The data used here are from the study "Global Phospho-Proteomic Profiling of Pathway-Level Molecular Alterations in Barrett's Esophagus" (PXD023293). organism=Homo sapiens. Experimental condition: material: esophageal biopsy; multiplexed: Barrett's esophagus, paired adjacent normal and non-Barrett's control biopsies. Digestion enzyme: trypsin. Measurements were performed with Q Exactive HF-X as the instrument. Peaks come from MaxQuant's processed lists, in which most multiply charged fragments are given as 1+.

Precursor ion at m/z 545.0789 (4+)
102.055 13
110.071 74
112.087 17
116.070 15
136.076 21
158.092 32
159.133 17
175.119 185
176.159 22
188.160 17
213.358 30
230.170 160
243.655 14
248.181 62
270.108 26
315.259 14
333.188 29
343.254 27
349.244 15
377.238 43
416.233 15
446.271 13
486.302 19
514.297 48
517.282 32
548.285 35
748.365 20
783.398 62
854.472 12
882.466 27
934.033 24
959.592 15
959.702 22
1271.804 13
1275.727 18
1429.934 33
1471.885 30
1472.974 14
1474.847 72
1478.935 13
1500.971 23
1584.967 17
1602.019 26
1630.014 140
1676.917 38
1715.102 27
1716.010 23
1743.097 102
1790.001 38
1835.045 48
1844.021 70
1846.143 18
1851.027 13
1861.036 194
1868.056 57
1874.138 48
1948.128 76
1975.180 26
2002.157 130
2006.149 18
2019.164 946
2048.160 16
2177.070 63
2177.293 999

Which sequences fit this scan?
[TMT6plex]-LSDK[TMT6plex]GLK[TMT6plex]AELMER
Confidence in the match: 0.99

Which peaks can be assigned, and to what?
mz,ion
102.055,immonium E
112.087,immonium R-NH3
158.092,y1-NH3+
175.119,y1+
230.170,intact tag
315.259,a1+
343.254,b1+
548.285,y4+
748.365,y6+
959.592,b5+
1275.727,y9+
1429.934,b7+
1472.974,a8+
1500.971,b8+
1602.019,a9+
1630.014,b9+
1715.102,a10+
1743.097,b10+
1835.045,y12+
1846.143,a11+
1874.138,b11+
2177.293,precursor+

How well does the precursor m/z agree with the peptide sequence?
Calculation gives m/z 545.0787, hence an error of +0.3 ppm.